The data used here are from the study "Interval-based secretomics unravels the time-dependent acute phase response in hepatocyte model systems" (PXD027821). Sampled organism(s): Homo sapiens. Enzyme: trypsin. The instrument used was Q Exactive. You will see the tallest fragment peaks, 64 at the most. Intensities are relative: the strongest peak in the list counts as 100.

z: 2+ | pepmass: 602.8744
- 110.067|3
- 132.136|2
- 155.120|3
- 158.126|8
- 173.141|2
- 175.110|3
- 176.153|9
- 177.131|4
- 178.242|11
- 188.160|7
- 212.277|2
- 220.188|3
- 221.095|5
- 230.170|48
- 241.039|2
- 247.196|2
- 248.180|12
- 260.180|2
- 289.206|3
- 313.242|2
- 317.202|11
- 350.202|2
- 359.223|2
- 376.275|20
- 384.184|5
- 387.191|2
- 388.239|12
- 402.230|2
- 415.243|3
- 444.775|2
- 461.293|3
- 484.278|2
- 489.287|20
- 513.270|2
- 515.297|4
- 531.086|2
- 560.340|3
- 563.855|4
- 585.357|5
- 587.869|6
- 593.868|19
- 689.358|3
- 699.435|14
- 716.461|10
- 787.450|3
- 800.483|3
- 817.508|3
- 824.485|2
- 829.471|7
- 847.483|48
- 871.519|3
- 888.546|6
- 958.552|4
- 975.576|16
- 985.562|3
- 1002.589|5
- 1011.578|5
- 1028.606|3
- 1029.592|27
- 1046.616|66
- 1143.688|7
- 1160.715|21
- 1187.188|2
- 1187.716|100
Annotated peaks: cleaved tag (230.170), a1 (289.206), b1 (317.202), y1 (376.275), b2 (388.239), b6++ (415.243), y6++ (444.775), a3 (461.293), b3 (489.287), parent-H2O++ (593.868), y4-NH3 (699.435), y4 (716.461), y5-NH3 (800.483), y5 (817.508), b6 (829.471), y6-NH3 (871.519), y6 (888.546)
Best hit: [+229.1629]-SATPSRK[+229.1629]
Estimated confidence: 75%
Other candidates: none found